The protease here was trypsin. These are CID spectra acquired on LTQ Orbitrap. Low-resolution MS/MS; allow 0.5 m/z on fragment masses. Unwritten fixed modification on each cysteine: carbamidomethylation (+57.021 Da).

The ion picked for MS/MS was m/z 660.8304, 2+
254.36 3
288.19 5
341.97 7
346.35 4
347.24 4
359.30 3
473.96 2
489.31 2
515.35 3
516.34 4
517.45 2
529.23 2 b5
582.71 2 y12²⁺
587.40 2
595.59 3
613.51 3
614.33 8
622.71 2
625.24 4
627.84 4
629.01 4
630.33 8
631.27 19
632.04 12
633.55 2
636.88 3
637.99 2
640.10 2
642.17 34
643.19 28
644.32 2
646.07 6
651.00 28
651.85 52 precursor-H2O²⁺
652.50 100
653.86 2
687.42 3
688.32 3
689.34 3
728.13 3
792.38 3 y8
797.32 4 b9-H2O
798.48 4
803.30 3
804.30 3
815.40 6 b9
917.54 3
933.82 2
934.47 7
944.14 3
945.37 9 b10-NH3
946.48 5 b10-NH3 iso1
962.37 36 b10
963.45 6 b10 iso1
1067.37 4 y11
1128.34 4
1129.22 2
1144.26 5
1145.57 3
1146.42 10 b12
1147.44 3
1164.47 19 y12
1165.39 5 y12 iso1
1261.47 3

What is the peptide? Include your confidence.
RPGSMGAASFPSR
Posterior probability: 0.99

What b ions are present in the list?
b5, b9, b10 and b12.

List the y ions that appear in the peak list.
y8, y11 and y12.

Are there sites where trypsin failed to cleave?
No site was missed.